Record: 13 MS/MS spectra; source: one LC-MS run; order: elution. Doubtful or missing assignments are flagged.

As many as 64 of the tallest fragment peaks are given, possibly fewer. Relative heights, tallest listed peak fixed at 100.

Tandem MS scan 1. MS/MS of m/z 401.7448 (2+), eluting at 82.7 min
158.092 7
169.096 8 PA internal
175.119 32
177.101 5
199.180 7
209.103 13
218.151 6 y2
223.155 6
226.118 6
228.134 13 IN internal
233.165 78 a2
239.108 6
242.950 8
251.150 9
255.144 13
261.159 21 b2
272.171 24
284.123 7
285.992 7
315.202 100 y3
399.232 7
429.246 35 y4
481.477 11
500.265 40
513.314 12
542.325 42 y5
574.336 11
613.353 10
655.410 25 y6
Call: FLINPAK
Conf.: 0.99
Lower-ranked matches: none
Elemental formula: C39H63N9O9 | Calculated monoisotopic mass: 801.4749 Da | Mass error: +0.2 ppm | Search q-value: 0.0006 | Protein's organism: Pseudomonas aeruginosa

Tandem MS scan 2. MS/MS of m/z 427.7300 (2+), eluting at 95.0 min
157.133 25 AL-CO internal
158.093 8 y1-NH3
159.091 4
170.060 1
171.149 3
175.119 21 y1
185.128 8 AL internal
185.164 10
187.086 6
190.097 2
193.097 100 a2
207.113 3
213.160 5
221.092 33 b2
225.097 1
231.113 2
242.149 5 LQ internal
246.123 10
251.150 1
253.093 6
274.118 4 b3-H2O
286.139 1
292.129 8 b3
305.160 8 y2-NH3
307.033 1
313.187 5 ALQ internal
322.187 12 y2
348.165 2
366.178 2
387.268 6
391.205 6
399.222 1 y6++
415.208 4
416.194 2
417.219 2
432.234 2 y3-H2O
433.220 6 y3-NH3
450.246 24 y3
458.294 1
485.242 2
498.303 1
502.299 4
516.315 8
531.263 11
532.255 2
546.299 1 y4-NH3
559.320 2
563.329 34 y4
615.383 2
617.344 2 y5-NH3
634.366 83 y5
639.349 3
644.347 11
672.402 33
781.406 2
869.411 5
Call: GYALQFR
Conf.: 0.99
Lower-ranked matches: none
Elemental formula: C40H59N11O10 | Calculated monoisotopic mass: 853.4446 Da | Mass error: +0.9 ppm | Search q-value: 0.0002 | Protein's organism: Pseudomonas aeruginosa

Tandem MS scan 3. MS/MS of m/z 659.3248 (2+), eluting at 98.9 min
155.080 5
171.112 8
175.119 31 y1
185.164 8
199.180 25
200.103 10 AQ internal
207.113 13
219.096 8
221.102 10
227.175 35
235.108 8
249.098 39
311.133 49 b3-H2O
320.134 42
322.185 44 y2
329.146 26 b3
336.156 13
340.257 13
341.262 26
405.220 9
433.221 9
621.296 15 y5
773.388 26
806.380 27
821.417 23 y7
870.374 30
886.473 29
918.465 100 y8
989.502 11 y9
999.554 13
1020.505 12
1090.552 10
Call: EAQAPSLPSDFR
Conf.: 0.99
Lower-ranked matches: none
Elemental formula: C57H88N16O20 | Calculated monoisotopic mass: 1316.6361 Da | Mass error: -0.8 ppm | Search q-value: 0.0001 | Protein's organism: Pseudomonas aeruginosa

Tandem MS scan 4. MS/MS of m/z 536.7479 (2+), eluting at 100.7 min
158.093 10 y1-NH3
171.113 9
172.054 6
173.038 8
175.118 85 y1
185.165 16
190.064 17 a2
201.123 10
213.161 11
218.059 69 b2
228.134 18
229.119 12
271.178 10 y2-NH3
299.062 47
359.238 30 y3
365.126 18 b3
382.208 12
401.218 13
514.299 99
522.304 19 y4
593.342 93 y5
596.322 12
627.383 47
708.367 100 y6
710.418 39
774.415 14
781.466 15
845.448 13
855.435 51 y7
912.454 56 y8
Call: C(cam)GFDAYAIR
Conf.: 0.99
Lower-ranked matches: none
Elemental formula: C47H69N13O14S | Calculated monoisotopic mass: 1071.4808 Da | Mass error: +0.4 ppm | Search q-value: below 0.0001 | Protein's organism: Pseudomonas aeruginosa

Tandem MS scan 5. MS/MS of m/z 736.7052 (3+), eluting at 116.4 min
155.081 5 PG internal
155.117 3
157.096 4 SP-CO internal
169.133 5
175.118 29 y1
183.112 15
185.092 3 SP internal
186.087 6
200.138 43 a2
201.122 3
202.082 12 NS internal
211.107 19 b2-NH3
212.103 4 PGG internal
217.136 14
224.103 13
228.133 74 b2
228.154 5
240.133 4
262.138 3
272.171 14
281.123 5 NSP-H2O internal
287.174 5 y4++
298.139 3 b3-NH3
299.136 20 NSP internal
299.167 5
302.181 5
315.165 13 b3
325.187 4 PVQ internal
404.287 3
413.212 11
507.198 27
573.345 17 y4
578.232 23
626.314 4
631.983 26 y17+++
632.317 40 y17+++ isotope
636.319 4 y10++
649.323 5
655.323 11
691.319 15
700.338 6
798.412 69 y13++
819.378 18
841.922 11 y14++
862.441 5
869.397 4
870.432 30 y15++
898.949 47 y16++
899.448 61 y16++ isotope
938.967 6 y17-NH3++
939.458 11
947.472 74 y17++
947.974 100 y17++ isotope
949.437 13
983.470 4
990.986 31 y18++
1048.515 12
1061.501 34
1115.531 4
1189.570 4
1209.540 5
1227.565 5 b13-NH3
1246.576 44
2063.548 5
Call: INSPGGSPVQSGYIYDEIRR
Conf.: 0.90
Lower-ranked matches: none
Elemental formula: C96H150N28O32 | Calculated monoisotopic mass: 2207.0971 Da | Mass error: -1.5 ppm | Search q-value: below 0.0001 | Protein's organism: Pseudomonas aeruginosa
Probably mixed in: NLGQIEQLAGC(cam)DR [z=2] - b4 413.21, y4 507.20, y5 578.23, y6 691.32, y7 819.38, y9 1061.50, y11 1246.58

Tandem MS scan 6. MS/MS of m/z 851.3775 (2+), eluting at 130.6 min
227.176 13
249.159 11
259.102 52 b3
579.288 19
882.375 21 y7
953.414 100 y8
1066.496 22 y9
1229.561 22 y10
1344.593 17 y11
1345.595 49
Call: SGNVDYIAAC(cam)EEAFR
Conf.: 0.90
Lower-ranked matches: none
Elemental formula: C72H108N20O26S | Calculated monoisotopic mass: 1700.7464 Da | Mass error: -3.5 ppm | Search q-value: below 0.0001 | Protein's organism: Pseudomonas aeruginosa

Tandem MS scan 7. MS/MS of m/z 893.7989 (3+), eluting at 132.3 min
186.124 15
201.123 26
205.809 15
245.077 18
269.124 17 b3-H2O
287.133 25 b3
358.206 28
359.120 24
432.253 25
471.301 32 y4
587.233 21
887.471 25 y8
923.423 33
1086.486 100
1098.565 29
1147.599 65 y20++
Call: ATNVVDNYQQLGVVYKGPFDARPK
Conf.: 0.60
Lower-ranked matches: other (0.40)
Probably mixed in: DLDENIYFNDDGSIR [z=2] - y4 432.25, b5 587.23, y8 923.42, y9 1086.49

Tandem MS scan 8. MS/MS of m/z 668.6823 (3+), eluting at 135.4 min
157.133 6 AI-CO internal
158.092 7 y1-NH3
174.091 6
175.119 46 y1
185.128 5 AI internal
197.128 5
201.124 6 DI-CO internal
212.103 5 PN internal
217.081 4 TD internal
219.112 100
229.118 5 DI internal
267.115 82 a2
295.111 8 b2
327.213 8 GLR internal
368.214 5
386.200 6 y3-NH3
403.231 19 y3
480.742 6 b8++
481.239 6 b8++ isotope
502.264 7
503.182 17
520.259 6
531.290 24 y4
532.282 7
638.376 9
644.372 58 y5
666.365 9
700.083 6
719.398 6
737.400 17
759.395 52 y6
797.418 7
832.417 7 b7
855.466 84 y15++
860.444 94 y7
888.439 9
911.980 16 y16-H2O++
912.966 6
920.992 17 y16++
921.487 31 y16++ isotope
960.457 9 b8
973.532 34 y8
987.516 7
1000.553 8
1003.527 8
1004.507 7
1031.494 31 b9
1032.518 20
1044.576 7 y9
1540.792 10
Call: YMGLRPNQAITDIQLDR
Conf.: 0.99
Lower-ranked matches: none
Elemental formula: C86H142N26O27S | Calculated monoisotopic mass: 2003.0258 Da | Mass error: -0.4 ppm | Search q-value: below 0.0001 | Protein's organism: Pseudomonas aeruginosa

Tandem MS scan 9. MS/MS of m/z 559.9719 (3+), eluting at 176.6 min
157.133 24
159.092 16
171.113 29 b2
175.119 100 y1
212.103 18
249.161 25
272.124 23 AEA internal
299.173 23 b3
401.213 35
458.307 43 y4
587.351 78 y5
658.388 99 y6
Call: AVQLYLNSMAEAVIR
Conf.: 0.90
Lower-ranked matches: none
Elemental formula: C74H124N20O22S | Calculated monoisotopic mass: 1676.8920 Da | Mass error: +1.1 ppm | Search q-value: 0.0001 | Protein's organism: Pseudomonas aeruginosa

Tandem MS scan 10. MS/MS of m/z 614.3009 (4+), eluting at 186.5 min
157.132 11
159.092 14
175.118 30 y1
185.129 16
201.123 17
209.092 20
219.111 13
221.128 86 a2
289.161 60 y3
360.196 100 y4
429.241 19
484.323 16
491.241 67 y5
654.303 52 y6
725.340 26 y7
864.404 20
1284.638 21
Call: TFGGEFNETLVHQAVVAYMAGGR
Conf.: 0.90
Lower-ranked matches: none
Elemental formula: C109H164N30O33S | Calculated monoisotopic mass: 2453.1798 Da | Mass error: -2.2 ppm | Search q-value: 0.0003 | Protein's organism: Pseudomonas aeruginosa

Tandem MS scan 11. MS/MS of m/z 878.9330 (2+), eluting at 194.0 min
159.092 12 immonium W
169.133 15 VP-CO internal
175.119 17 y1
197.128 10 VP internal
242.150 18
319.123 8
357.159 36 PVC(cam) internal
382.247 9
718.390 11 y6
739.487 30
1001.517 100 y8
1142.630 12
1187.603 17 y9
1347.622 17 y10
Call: GGVPVC(cam)WPWFGPLER
Conf.: 0.90
Lower-ranked matches: none
Elemental formula: C84H117N21O19S | Calculated monoisotopic mass: 1755.8555 Da | Mass error: -2.3 ppm | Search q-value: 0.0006 | Protein's organism: Pseudomonas aeruginosa

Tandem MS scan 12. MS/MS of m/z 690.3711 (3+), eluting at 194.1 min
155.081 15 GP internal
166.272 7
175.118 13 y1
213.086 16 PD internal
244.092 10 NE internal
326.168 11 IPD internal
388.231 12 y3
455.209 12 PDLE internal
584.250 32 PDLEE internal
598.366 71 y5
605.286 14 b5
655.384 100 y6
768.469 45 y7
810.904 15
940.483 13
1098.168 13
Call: FTNELIPDLEELGPLVNR
Conf.: 0.90
Lower-ranked matches: none
Elemental formula: C93H149N23O30 | Calculated monoisotopic mass: 2068.0841 Da | Mass error: +3.6 ppm | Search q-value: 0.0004 | Protein's organism: Pseudomonas aeruginosa

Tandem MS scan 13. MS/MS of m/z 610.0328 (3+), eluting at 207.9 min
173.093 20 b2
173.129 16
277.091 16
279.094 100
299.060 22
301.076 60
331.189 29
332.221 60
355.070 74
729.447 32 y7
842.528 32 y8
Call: TASITGATVALIDALAVLK
Conf.: 0.60
Lower-ranked matches: other (0.40)

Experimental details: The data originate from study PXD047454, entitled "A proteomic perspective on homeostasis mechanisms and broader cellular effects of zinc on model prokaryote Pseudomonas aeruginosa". The sample was prepared from Pseudomonas aeruginosa PAO1. Proteomic study of how zinc availability affects Pseudomonas aeruginosa, comparing cultures grown in M9 minimal medium with or without 14.2 µM added Zn2+. Strain MPAO1 and a cntM knockout unable to make the zinc-complexing metabolite pseudopaline were used, with biological triplicates analysed by both DDA and DIA. Conditions of this sample: material: cells; medium: M9 minimal medium; time: 16 h (mid-log phase). For digestion, trypsin was used. These spectra were measured on Q Exactive.